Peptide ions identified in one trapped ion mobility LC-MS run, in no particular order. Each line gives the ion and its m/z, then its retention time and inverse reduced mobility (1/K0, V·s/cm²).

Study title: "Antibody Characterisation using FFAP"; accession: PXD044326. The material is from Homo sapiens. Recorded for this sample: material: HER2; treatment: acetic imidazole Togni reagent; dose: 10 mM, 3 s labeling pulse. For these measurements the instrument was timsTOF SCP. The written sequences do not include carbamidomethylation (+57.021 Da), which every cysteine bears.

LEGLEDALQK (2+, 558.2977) RT 18.7 min; 1/K0 = 0.878
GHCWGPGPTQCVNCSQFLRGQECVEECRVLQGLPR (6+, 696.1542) RT 26.8 min; 1/K0 = 0.895
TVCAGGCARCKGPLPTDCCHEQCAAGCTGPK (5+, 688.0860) RT 11.2 min; 1/K0 = 0.918
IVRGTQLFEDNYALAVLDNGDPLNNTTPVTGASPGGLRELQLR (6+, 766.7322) RT 34.2 min; 1/K0 = 1.018
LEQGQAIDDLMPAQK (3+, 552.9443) RT 22.0 min; 1/K0 = 0.833
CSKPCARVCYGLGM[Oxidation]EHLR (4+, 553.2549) RT 12.9 min; 1/K0 = 0.864
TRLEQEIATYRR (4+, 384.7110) RT 14.4 min; 1/K0 = 0.727
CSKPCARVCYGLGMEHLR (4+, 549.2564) RT 15.0 min; 1/K0 = 0.867
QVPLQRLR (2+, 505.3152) RT 12.6 min; 1/K0 = 0.853
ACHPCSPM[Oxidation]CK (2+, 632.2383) RT 7.8 min; 1/K0 = 0.890
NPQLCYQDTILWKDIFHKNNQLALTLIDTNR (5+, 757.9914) RT 33.9 min; 1/K0 = 0.872
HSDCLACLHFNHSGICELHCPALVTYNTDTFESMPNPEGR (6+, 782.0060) RT 28.5 min; 1/K0 = 0.873
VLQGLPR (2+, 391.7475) RT 14.0 min; 1/K0 = 0.763
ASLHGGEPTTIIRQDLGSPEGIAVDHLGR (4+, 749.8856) RT 24.9 min; 1/K0 = 0.991
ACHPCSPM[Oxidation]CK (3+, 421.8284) RT 7.8 min; 1/K0 = 0.700
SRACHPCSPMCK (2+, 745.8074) RT 7.9 min; 1/K0 = 0.960
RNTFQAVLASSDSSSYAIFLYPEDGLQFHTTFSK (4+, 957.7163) RT 34.1 min; 1/K0 = 1.088
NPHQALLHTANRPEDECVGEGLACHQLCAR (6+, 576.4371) RT 15.5 min; 1/K0 = 0.837
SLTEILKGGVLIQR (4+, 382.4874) RT 27.4 min; 1/K0 = 0.775
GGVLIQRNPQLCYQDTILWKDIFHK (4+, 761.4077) RT 31.6 min; 1/K0 = 0.935
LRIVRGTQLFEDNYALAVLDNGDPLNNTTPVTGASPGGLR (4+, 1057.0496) RT 32.8 min; 1/K0 = 0.961
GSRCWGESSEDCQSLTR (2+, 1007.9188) RT 12.2 min; 1/K0 = 1.113